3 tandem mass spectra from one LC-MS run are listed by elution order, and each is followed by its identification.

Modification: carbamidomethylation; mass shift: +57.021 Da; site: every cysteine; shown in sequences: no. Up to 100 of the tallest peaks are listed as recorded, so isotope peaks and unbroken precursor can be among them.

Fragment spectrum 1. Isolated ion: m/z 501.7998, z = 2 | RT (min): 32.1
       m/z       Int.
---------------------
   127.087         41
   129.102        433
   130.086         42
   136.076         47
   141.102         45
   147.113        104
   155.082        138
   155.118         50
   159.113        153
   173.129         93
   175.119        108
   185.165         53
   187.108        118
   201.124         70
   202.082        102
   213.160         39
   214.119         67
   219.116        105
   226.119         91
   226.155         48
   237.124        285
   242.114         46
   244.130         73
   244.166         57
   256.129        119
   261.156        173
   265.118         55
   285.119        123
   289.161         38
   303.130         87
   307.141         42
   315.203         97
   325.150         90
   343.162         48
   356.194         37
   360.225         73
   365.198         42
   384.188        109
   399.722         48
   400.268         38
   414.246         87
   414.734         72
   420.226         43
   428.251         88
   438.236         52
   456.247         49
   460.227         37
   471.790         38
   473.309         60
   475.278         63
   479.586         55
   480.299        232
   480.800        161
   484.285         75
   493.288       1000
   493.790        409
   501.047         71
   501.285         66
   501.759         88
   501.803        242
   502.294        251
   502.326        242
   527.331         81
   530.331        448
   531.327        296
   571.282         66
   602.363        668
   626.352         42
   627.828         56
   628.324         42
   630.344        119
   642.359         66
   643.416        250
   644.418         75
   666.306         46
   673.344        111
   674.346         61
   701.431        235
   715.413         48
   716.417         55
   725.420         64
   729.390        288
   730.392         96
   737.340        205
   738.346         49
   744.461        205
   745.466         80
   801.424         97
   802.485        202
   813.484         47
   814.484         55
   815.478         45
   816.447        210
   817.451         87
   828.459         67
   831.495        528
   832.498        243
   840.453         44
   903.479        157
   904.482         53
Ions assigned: 147.113 [y1+ +K] | 261.156 [y2+ +N] | 360.225 [y3+ +V] | 473.309 [y4+ +L] | 530.331 [y5+ +G] | 643.416 [y6+ +I] | 744.461 [y7+ +T] | 831.495 [y8+ +S] | 129.102 [y1-H2O+] | 130.086 [y1-NH3+] | 244.130 [y2-NH3+] | 813.484 [y8-H2O+] | 242.114 [b2-NH3+] | 343.162 [b3-NH3+] | 456.247 [b4-NH3+] | 626.352 [b6-NH3+] | 725.420 [b7-NH3+] | 493.288 [p-NH3++] | 501.803 [p++] | 493.790 [p-NH3++ isotope] | 644.418 [y6+ isotope] | 745.466 [y7+ isotope] | 832.498 [y8+ isotope]
Assignment: (+43.01)-KSTIGLVNK
Probability: 0.90
Mods: carbamylation on the N-terminus
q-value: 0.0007
Organism: Dehalococcoides mccartyi
Order not shown by the fragments: none

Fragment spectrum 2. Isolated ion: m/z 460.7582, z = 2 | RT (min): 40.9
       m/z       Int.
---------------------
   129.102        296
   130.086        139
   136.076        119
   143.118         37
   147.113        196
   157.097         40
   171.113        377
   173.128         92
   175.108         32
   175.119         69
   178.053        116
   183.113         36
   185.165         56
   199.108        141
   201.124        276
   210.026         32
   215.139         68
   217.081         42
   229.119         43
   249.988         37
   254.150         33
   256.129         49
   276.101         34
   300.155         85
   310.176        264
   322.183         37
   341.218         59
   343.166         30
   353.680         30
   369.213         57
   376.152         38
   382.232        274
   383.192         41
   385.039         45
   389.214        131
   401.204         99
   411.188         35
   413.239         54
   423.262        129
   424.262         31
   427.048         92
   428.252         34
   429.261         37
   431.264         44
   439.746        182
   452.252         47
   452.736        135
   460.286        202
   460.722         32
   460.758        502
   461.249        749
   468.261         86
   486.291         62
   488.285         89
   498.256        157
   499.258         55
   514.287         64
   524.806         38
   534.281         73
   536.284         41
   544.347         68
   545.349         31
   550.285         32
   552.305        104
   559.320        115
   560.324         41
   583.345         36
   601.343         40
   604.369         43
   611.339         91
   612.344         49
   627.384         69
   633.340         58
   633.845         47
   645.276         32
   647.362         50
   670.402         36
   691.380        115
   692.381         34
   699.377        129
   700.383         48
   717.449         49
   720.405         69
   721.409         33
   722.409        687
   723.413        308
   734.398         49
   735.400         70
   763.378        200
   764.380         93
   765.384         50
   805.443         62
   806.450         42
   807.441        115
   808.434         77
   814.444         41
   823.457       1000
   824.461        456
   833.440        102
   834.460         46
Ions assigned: 147.113 [y1+ +K] | 310.176 [y2+ +Y] | 423.262 [y3+ +I] | 552.305 [y4+ +E] | 722.409 [y6+ +GI] | 823.457 [y7+ +T] | 199.108 [b2+ +PT] | 256.129 [b3+ +G] | 369.213 [b4+ +I] | 498.256 [b5+ +E] | 611.339 [b6+ +I] | 129.102 [y1-H2O+] | 130.086 [y1-NH3+] | 805.443 [y7-H2O+] | 171.113 [a2+] | 341.218 [a4+] | 583.345 [a6+] | 460.758 [p++] | 300.155 [int(GIE)] | 401.204 [int(TGIE)] | 413.239 [int(GIEI)] | 136.076 [imm Y] | 424.262 [y3+ isotope] | 499.258 [b5+ isotope] | 612.344 [b6+ isotope] | 723.413 [y6+ isotope] | 806.450 [y7-H2O+ isotope] | 824.461 [y7+ isotope]
Assignment: PTGIEIYK
Probability: 0.99
Mods: none
Organism: Dehalococcoides mccartyi
Order not shown by the fragments: none

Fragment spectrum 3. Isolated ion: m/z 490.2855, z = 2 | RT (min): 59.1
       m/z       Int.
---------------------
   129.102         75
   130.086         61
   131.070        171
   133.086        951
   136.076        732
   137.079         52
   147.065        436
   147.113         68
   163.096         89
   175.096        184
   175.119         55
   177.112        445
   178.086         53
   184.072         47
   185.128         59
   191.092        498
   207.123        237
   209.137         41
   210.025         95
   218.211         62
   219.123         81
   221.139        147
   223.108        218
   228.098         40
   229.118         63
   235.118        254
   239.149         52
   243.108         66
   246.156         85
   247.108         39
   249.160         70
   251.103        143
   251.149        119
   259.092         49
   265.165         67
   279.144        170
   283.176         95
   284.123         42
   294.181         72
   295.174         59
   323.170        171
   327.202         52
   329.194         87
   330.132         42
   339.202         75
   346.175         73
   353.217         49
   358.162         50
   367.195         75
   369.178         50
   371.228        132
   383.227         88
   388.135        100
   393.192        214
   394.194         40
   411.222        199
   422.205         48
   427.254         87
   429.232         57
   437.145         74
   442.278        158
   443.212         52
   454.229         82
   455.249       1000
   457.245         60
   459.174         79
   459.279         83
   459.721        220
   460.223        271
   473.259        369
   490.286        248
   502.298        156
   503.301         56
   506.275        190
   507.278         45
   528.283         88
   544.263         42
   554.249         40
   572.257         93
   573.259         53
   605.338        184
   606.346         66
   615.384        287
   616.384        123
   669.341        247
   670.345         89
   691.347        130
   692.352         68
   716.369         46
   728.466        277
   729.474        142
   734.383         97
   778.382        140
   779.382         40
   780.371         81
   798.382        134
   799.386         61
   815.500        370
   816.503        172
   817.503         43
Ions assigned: 147.113 [y1+ +K] | 502.298 [y4+ +NQL] | 615.384 [y5+ +L] | 728.466 [y6+ +I] | 815.500 [y7+ +S] | 251.103 [b2+ +YS] | 129.102 [y1-H2O+] | 130.086 [y1-NH3+] | 371.228 [y3-NH3+] | 346.175 [b3-H2O+] | 223.108 [a2+] | 136.076 [imm Y] | 137.079 [imm Y isotope] | 503.301 [y4+ isotope] | 616.384 [y5+ isotope] | 729.474 [y6+ isotope] | 816.503 [y7+ isotope] | 817.503 [y7+ 2nd isotope]
Assignment: YSILNQLK with an M+1 precursor
Probability: 0.99
Mods: none
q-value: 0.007
Organism: Dehalococcoides mccartyi
Order not shown by the fragments: N5-L7

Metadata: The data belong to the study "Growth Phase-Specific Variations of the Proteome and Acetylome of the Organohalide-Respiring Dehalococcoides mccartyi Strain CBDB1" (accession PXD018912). Sample: Dehalococcoides mccartyi CBDB1. The study examines how the proteome and the lysine acetylome of the organohalide-respiring bacterium Dehalococcoides mccartyi strain CBDB1 change across growth phases when it grows on 1,2,3-trichlorobenzene. Triplicate cultures were harvested in exponential and stationary phase. A second experiment also covered the inoculum and a control culture without electron acceptor, alongside transcript quantification of reductive dehalogenase genes. Sample conditions: strain: CBDB1; material: cells; medium: carbonate-buffered synthetic medium with acetate, hydrogen and 1,2,3-trichlorobenzene. Cleavage enzyme: trypsin.